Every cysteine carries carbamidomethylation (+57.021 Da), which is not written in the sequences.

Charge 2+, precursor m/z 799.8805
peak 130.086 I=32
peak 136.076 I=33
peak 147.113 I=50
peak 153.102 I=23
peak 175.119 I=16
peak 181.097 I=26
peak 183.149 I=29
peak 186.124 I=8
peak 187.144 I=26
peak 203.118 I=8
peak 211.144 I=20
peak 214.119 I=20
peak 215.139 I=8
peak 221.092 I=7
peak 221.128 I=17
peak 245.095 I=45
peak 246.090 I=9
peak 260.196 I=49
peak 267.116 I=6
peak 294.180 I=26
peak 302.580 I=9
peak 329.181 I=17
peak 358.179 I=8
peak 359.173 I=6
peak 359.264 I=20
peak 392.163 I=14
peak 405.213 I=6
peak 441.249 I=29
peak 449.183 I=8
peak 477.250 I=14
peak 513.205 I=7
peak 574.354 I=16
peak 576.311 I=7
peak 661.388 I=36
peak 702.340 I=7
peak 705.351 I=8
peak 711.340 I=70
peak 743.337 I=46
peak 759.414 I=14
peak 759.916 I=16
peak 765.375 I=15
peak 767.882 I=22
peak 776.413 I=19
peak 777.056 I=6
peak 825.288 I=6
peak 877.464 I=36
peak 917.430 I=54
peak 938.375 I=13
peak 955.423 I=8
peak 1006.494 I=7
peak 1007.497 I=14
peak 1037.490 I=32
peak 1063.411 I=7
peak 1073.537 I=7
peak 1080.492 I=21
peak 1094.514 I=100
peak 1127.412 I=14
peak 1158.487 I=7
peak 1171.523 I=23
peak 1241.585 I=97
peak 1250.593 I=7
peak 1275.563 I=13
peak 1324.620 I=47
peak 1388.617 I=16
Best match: LPM[Oxidation]FGCTDSSQVLK (prob. 99%)
Error: -1.0 ppm | Explained intensity: 63% | Bond coverage: 12 of 13 | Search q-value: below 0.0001 | Species: Cajanus cajan | Observed mass: 1597.746 Da | Stretches of unproven order: S10-Q11
Labelled peaks: y1-17 (130.09); y1 (147.11); a2 (183.15); b2 (211.14); internal PM[Oxidation] (245.10); y2 (260.20); b3-64 (294.18); b3 (358.18); y3 (359.26); internal PM[Oxidation]F (392.16); b4-64 (441.25); internal PM[Oxidation]FG (449.18); y5 (574.35); y6 (661.39); y13-64^2 (711.34); y13^2 (743.34); prec-64^2 (767.88); y7 (776.41); y8 (877.46); b8 (938.38); y9 (1037.49); y10 (1094.51); y11 (1241.59); b12-64 (1275.56); y12-64 (1324.62); y12 (1388.62)

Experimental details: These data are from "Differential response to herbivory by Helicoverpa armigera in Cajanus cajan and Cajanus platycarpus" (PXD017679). The sample was prepared from Cajanus cajan. Sample conditions: material: leaf. Enzyme used for proteolysis: trypsin. The instrument was Q Exactive HF.